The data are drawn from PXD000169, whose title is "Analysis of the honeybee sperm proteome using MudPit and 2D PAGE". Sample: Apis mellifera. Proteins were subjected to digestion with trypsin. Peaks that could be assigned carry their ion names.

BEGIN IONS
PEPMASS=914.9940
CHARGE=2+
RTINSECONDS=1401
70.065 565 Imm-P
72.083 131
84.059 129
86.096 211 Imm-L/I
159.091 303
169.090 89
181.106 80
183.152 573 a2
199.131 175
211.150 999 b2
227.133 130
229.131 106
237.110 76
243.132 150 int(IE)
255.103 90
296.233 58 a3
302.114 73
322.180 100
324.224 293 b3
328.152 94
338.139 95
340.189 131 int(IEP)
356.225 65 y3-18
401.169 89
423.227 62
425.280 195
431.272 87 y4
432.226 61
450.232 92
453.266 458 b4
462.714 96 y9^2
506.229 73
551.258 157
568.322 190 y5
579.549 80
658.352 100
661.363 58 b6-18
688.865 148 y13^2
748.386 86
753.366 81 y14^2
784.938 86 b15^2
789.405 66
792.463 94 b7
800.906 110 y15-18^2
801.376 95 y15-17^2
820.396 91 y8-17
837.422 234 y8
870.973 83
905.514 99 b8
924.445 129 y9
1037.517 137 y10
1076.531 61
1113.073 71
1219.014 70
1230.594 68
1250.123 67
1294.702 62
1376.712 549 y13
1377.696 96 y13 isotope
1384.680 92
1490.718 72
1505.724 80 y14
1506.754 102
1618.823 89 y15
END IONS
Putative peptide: PIIEPEILSPGDHGINK [secure, 99%]
Calculated monoisotopic mass: 1827.9731 Da
Precursor error: +0.2 ppm
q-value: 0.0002
From protein: Fructose-bisphosphate aldolase (LOC725455, A0A7M7MTN4)
Measured neutral mass: 1827.973 Da
Termini: one end was not made by the enzyme